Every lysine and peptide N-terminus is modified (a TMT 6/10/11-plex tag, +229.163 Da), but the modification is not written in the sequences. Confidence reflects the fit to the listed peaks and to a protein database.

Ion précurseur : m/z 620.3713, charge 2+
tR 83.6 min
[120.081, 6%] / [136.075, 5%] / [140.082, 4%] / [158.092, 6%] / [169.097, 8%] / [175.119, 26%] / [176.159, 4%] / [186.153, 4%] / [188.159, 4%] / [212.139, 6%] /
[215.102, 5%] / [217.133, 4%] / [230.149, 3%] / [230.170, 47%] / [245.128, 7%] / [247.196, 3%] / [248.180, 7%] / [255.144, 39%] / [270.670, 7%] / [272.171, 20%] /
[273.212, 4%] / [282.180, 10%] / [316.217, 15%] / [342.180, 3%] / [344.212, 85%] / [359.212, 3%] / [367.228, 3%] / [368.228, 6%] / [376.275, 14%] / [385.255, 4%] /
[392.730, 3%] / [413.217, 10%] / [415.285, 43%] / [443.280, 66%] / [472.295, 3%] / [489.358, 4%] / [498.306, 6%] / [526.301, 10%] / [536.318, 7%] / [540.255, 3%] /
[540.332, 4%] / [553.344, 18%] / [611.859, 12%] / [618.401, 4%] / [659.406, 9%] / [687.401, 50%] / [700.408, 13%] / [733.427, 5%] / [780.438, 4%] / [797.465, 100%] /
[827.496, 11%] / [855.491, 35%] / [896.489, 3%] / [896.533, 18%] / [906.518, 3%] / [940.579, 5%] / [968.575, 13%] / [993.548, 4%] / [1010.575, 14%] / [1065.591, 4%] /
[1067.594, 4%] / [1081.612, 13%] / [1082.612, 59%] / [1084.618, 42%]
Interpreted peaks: 175.119 y1 +R, 272.171 y2 +P, 385.255 y3 +L, 553.344 y5 +PA, 700.408 y6 +F, 797.465 y7 +P, 896.533 y8 +V, 344.212 b1 +N, 443.280 b2 +V, 540.332 b3 +P, 687.401 b4 +F, 855.491 b6 +PA, 968.575 b7 +L, 158.092 y1-NH3, 255.144 y2-NH3, 368.228 y3-NH3, 536.318 y5-NH3, 780.438 y7-NH3, 316.217 a1, 415.285 a2, 659.406 a4, 827.496 a6, 940.579 a7, 611.859 prec-NH3++, 169.097 internal-PA, 217.133 internal-PF-CO, 245.128 internal-PF, 282.180 internal-PAL, 342.180 internal-PFP, 413.217 internal-PFPA, 526.301 internal-PFPAL, 120.081 imm. F, 230.170 cleaved tag
Candidate sequences:
1. NVPFPALPR, 99%
PTMs: only the fixed ones | Chemical formula: C56[13C]4H95N14[15N]O13 | Error: -4.7 ppm | Neutral mass: 1238.728 Da | Order not shown by the fragments: P5-A6

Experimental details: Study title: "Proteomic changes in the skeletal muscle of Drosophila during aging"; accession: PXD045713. Source species: Drosophila melanogaster. Conditions of this sample: run type: fraction series; strain: w1118; material: thorax (skeletal muscle), male; mixed conditions: age 1 week and 8 weeks; fraction: 3. Enzyme: trypsin. Instrument: Orbitrap Fusion (fragmentation by HCD).